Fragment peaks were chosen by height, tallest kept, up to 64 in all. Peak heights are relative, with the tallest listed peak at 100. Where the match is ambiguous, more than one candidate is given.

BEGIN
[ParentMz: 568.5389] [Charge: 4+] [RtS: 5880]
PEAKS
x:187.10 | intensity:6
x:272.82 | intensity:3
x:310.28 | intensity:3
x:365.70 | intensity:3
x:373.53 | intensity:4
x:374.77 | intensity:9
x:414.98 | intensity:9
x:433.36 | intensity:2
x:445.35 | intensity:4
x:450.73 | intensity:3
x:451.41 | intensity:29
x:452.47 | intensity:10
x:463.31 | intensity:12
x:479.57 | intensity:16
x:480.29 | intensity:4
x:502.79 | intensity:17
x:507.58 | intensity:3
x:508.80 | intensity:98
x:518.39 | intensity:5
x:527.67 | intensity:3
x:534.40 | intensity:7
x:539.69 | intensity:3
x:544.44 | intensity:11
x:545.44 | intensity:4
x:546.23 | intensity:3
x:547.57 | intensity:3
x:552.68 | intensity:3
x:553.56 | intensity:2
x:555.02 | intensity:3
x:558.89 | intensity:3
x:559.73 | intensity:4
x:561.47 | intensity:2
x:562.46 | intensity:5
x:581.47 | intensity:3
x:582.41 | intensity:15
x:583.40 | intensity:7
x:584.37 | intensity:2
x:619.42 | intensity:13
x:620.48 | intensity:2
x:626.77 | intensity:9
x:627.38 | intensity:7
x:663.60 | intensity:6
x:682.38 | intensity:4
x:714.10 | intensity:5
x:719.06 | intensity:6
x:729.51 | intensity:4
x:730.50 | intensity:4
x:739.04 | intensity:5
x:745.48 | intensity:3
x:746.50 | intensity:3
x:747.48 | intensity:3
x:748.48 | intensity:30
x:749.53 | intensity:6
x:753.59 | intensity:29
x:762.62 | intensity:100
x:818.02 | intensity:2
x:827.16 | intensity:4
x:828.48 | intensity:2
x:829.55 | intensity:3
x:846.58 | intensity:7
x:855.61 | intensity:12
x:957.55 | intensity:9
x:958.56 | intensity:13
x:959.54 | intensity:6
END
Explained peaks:
  762.62 y12²⁺
  508.80 y12³⁺
  748.48 b5
  753.59 y12-H2O²⁺
  958.56 y7-H2O
  619.42 b4
  463.31 b2
  855.61 y14²⁺
  544.44 b3-H2O
  374.77 b5²⁺
  534.40 a3
  749.53 b5+i
  663.60 y10²⁺
  562.46 b3
  714.10 y11²⁺
  445.35 b2-H2O
  545.44 b3-H2O+i
  827.16 y13²⁺
  620.48 b4+i
Match: [+304.2071]-GTVGEPTYDAEFQHFLR
Posterior probability: 90%
Modified residues: a TMTpro tag on the N-terminus; Monoisotopic mass: 2270.1292 Da; Matched intensity: 59%; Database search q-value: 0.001; Source protein: Cytoplasmic dynein 1 heavy chain 1 (DYNC1H1, Q14204); Residues: 3894-3910; Protein's organism: Homo sapiens; Neutral mass: 2270.126 Da

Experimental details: Species of origin: Homo sapiens. Experimental condition: strain: HEK293T; material: cell lysate, soluble fraction after heating; treatment: thermal gradient 42-62 °C (PISA); fraction: 2. Proteolytic enzyme: trypsin. These are CID spectra acquired on Orbitrap Eclipse. The fragment scans are low resolution (about ±0.5 m/z).